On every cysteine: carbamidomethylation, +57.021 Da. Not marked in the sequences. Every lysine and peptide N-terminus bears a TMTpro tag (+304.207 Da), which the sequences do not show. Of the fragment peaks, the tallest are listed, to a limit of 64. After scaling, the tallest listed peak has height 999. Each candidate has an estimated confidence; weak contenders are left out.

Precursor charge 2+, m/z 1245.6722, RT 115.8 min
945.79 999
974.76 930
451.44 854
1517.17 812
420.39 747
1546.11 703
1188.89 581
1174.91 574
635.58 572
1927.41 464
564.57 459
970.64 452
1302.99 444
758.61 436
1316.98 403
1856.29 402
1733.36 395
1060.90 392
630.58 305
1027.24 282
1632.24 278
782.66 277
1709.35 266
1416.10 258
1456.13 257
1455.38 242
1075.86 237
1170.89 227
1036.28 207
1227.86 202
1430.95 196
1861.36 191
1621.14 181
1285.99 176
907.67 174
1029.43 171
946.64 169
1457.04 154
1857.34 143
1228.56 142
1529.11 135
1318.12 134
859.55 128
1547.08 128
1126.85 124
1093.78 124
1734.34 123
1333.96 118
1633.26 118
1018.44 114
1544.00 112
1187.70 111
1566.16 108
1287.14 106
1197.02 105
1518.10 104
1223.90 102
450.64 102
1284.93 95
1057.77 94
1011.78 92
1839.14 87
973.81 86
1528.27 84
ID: DPLQTDTLQNDYFAIK
How sure: secure, 99%
PTMs: only the fixed ones
Elemental formula: C100[13C]14H178N22[15N]4O35
Theoretical neutral mass: 2489.3299 Da
Mass error: -0.0 ppm
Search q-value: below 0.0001
Species: Homo sapiens
Peak identities: 420.39 is b1, 451.44 is y1, 564.57 is y2, 630.58 is b3, 635.58 is y3, 758.61 is b4, 782.66 is y4, 859.55 is b5, 945.79 is y5, 946.64 is y5 13C, 974.76 is b6, 1036.28 is y15++, 1057.77 is b7-H2O, 1060.90 is y6, 1075.86 is b7, 1170.89 is b8-H2O, 1174.91 is y7, 1188.89 is b8, 1284.93 is y8-H2O, 1285.99 is y8-NH3, 1287.14 is y8-NH3 13C, 1302.99 is y8, 1316.98 is b9, 1318.12 is b9 13C, 1416.10 is y9, 1430.95 is b10, 1517.17 is y10, 1518.10 is y10 13C, 1529.11 is b11-NH3, 1546.11 is b11, 1547.08 is b11 13C, 1632.24 is y11, 1633.26 is y11 13C, 1733.36 is y12, 1734.34 is y12 13C, 1839.14 is b13-NH3, 1856.29 is b13, 1857.34 is b13 13C, 1861.36 is y13, 1927.41 is b14

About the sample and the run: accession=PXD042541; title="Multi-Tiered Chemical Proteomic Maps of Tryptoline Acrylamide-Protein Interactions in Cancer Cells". Sample from Homo sapiens. The study maps protein targets of stereochemically defined, alkyne-tagged tryptoline acrylamide electrophiles (stereoprobes) in human cancer cells. It combines protein-directed and cysteine-directed activity-based protein profiling of compound-treated cells. Each run appears to combine several compound treatments in one multiplexed sample. Sample conditions: strain: Ramos; material: cells. Protein digestion was performed with trypsin. Fragmentation type: CID. Fragment tolerance: 0.5 m/z.